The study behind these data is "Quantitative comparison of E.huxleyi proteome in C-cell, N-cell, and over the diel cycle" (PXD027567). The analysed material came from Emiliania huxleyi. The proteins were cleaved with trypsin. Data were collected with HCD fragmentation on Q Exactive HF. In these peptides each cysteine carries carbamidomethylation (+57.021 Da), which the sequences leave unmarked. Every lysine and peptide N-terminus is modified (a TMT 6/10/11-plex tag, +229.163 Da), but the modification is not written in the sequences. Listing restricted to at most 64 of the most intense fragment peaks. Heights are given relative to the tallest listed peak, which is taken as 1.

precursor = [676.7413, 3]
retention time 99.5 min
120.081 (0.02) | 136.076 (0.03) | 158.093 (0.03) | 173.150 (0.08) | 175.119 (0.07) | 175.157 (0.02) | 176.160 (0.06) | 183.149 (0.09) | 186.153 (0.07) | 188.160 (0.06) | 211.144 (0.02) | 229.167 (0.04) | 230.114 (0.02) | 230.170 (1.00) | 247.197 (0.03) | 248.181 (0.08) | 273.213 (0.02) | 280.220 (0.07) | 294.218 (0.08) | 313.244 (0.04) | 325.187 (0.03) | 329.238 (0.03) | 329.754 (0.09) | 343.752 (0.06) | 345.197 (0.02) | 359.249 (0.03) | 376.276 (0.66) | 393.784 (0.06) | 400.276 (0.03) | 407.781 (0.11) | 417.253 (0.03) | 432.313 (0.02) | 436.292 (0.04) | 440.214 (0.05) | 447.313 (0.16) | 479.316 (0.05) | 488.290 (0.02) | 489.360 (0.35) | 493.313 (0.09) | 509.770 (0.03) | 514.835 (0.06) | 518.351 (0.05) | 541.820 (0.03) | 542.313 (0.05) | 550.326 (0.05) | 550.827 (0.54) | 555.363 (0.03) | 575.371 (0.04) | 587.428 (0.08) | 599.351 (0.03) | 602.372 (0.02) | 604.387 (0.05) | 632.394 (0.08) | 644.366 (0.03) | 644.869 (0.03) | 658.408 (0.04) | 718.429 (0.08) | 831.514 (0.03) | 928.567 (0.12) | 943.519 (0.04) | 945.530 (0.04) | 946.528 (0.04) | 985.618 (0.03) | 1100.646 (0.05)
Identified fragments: 376.276 y1; 489.360 y2; 604.387 y3; 718.429 y4; 831.514 y5; 928.567 y6; 587.428 b1; 294.218 b1 2+; 343.752 b2 2+; 407.781 b3 2+; 436.292 b4 2+; 985.618 b5; 493.313 b5 2+; 1100.646 b6; 550.827 b6 2+; 599.351 b7 2+; 359.249 y1-NH3; 541.820 b6-H2O 2+; 542.313 b6-NH3 2+; 183.149 internal-PI-CO; 211.144 internal-PI; 325.187 internal-PIN; 440.214 internal-NDPI; 230.170 intact tag
Suggested sequence: KVQGNDPINDIK
Conf.: secure, 99%
Modifications: only the fixed ones; Elemental formula: C81[13C]12H157N20[15N]3O26; Monoisotopic mass: 2027.1984 Da; Taxon: Emiliania huxleyi; Measured neutral mass: 2027.202 Da